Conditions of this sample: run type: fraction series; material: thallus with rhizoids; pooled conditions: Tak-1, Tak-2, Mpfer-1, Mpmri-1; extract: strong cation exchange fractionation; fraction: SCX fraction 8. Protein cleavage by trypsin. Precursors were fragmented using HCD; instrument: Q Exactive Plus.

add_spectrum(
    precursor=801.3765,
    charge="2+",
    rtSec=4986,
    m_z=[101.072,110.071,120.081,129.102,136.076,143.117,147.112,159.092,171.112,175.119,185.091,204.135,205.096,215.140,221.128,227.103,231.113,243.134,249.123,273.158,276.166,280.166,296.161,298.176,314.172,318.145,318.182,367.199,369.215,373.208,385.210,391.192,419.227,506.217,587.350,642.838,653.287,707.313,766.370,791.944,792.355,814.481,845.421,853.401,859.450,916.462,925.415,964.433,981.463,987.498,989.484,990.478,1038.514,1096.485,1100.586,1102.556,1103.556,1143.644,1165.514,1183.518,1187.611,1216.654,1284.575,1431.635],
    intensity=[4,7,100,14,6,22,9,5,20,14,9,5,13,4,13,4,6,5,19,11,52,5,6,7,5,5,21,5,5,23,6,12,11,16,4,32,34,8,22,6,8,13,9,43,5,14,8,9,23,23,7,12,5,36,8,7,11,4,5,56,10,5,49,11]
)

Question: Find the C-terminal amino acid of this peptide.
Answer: Arginine [R].

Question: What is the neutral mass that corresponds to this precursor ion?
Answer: 1600.738 Da, from (m/z − 1.00728) × 2.

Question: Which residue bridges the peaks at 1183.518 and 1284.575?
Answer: They sit 101.057 apart, and that matches threonine (T) (residue mass 101.048).

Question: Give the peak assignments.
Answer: y1 +R = 175.119; y2 +T = 276.166; y3 +D = 391.192; y4 +D = 506.217; y5 +F = 653.287; y6 +L = 766.370; y7 +S = 853.401; y8 +Q = 981.463; y9 +D = 1096.485; y10 +S = 1183.518; y11 +T = 1284.575; y12 +F = 1431.635; b2 +GL = 171.112; b3 +F = 318.182; b4 +T = 419.227; y8-NH3 = 964.433; y10-H2O = 1165.514; y12-H2O²⁺ = 707.313; a2 = 143.117; internal FT-CO = 221.128; internal FT-H2O = 231.113; internal FT = 249.123; immonium Q = 101.072; immonium F = 120.081

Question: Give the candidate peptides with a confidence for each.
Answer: GLFTSDQSLFDDTR - 99%

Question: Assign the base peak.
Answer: mz=120.081; ion=immonium F; description=the immonium ion of phenylalanine

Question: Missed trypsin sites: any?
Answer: No, none.

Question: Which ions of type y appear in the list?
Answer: y1, y2, y3, y4, y5, y6, y7, y8, y9, y10, y11 and y12.

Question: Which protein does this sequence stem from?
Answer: Peroxidase (AXG93_2712s1040, A0A176VMZ6), residues 272 to 285; it is shared, with other genes numbering 6.